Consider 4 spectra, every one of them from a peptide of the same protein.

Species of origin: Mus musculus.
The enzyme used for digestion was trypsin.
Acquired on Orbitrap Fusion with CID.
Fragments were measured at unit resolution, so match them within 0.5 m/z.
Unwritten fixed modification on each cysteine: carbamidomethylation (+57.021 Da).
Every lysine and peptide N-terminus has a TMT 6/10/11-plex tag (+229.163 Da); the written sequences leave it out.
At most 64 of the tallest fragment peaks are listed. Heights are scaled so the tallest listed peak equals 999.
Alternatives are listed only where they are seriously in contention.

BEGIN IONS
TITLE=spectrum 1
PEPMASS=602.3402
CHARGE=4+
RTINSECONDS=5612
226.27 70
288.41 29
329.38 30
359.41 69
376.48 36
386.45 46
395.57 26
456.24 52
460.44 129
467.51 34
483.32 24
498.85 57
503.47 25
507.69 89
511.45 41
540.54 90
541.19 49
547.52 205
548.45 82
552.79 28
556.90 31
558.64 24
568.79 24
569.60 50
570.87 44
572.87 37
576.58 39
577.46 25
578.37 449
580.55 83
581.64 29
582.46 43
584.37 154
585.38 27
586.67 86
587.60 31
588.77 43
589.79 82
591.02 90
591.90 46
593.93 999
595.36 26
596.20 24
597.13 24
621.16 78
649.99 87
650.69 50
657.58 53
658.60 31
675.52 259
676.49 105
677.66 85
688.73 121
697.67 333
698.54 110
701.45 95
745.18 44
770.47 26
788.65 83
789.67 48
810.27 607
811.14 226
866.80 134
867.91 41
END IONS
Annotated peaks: 288.41 = y2, 329.38 = b1, 359.41 = y3, 460.44 = y4, 507.69 = y9(2+), 547.52 = y5, 548.45 = y5+i, 675.52 = y6, 676.49 = y6+i, 688.73 = b11-H2O(2+), 697.67 = b11(2+), 788.65 = y7, 789.67 = y7+i, 810.27 = b13(2+), 866.80 = b14(2+)
Peptide call: VQQAELHTGSLPQIQSTALR (0.99)

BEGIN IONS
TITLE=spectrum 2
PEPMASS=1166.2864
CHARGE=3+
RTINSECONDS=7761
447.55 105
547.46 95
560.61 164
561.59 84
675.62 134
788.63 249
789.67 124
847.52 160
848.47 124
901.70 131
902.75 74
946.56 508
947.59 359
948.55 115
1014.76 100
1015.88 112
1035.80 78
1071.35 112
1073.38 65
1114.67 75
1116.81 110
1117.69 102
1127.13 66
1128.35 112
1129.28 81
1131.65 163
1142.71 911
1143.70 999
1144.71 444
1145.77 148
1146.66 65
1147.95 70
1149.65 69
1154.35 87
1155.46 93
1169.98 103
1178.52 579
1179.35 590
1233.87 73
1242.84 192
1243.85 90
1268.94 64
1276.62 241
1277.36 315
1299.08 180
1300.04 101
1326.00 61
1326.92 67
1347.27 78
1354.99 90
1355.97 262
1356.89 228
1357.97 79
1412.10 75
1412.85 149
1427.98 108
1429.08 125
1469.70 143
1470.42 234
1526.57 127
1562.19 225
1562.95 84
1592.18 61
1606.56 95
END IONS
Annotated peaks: 447.55 = y2, 547.46 = b3, 560.61 = y3, 675.62 = y4, 788.63 = y5, 789.67 = y5+i, 847.52 = b5, 901.70 = y6, 902.75 = y6+i, 946.56 = b6, 947.59 = b6+i, 1014.76 = y7, 1035.80 = b17(2+), 1071.35 = b18(2+), 1114.67 = a8, 1128.35 = b19(2+), 1142.71 = b8, 1143.70 = y8, 1144.71 = y8+i, 1178.52 = y20(2+), 1242.84 = y9, 1243.85 = y9+i, 1276.62 = y22(2+), 1299.08 = b22(2+), 1326.00 = y23(2+), 1356.89 = y10, 1357.97 = y10+i, 1412.10 = b24(2+), 1427.98 = y11, 1469.70 = b25(2+)
Peptide call: MADHYVPVPGGPNNNNYANVELILDIAK (0.99)

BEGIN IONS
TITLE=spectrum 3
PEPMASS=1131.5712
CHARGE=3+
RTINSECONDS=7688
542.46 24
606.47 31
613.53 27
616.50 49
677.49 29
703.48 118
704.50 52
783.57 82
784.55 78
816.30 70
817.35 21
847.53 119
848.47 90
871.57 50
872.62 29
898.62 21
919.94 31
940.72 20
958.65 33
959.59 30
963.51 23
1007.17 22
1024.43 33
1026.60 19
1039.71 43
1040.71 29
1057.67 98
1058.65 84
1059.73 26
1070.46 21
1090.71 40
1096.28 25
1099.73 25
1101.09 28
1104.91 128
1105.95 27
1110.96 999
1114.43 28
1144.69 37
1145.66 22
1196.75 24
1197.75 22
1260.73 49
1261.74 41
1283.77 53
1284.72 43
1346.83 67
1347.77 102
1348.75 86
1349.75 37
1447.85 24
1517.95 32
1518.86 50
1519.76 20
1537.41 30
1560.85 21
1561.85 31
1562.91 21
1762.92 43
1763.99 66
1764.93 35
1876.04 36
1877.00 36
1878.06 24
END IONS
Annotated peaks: 606.47 = y4, 616.50 = b4, 677.49 = y5, 703.48 = b5, 704.50 = b5+i, 783.57 = b6-NH3, 847.53 = y7, 871.57 = b7, 872.62 = b7+i, 958.65 = b8, 1039.71 = b9-H2O, 1040.71 = b9-H2O+i, 1057.67 = b9, 1058.65 = b9+i, 1090.71 = y9, 1144.69 = b10, 1145.66 = b10+i, 1260.73 = y11, 1346.83 = b12, 1347.77 = y12, 1348.75 = y12+i, 1447.85 = b13, 1560.85 = b14, 1762.92 = b16, 1876.04 = b17, 1877.00 = b17+i
Peptide call: EGSLSPASVSSDTLSDLGISGLQDGLAFHM(ox)R (0.98)

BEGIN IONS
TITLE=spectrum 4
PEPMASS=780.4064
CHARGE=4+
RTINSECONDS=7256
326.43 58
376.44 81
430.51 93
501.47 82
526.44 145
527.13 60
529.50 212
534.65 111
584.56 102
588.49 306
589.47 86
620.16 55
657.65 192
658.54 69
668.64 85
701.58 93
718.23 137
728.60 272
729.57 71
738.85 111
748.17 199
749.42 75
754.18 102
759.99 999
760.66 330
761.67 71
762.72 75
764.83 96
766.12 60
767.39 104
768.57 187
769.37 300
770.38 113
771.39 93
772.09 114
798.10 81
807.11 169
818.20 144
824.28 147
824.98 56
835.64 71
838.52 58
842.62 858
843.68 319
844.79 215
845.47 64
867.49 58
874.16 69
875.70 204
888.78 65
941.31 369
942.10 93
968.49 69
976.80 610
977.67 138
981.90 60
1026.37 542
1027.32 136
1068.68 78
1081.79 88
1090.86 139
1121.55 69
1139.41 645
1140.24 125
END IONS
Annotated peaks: 430.51 = b2, 501.47 = y4 or a3, 529.50 = b3, 534.65 = y9(2+), 588.49 = y5, 589.47 = y5+i, 657.65 = b4, 658.54 = b4+i, 668.64 = y11(2+), 701.58 = y6, 718.23 = y12(2+), 728.60 = b5, 729.57 = b5+i, 759.99 = y20(3+), 798.10 = y21(3+), 807.11 = b20(3+), 818.20 = y14(2+), 838.52 = y7, 842.62 = b6, 843.68 = b6+i, 875.70 = y15(2+), 941.31 = y16(2+), 976.80 = y17(2+), 1026.37 = y18(2+), 1068.68 = b8, 1081.79 = y19-H2O(2+), 1090.86 = y19(2+), 1139.41 = y20(2+)
Peptide call: SLVQANPEVAMDSIVHMTQHISPTQR (0.99)

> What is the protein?
Acetyl-CoA carboxylase 1 (Acaca, Q5SWU9).